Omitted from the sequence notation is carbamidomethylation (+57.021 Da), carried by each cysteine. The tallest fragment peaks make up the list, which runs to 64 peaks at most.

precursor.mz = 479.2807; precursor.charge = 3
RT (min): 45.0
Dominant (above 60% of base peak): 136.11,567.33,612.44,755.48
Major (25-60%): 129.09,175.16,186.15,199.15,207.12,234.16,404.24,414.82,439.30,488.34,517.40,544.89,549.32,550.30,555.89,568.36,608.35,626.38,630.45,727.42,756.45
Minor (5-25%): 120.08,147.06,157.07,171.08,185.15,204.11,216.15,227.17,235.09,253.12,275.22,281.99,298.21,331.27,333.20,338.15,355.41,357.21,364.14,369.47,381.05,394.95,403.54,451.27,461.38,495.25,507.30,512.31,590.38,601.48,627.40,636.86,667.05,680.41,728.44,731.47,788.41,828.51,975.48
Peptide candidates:
  LGQHATPTLIAVSK: very high, 99%
PTMs: none | Chemical formula: C64H110N18O19 | Calculated mass: 1434.8195 Da | Precursor mass error: +0.6 ppm | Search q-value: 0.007 | Order not shown by the fragments: L1-G2, Q3-A5
Marked peaks: y1-H2O 129.09; y1 147.06; b2 171.08; y2-H2O 216.15; y2 234.16; y3 333.20; b8-H2O++ 394.95; y4 404.24; y8++ 414.82; b9-H2O++ 451.27; b5 507.30; y5 517.40; b6-H2O 590.38; b6 608.35; y6 630.45; y7 731.47; b8-H2O 788.41; y8 828.51

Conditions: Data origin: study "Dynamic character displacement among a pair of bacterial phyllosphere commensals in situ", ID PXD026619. The study's record names Rhizobium sp. Leaf68 and Sphingomonas sp. Leaf257. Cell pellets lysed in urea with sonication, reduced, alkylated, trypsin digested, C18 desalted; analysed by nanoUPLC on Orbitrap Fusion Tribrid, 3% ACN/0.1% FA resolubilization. Proteins were subjected to digestion with trypsin. Instrument = Orbitrap Fusion; fragmentation = HCD. MS2 resolution: low (0.5 m/z tolerance).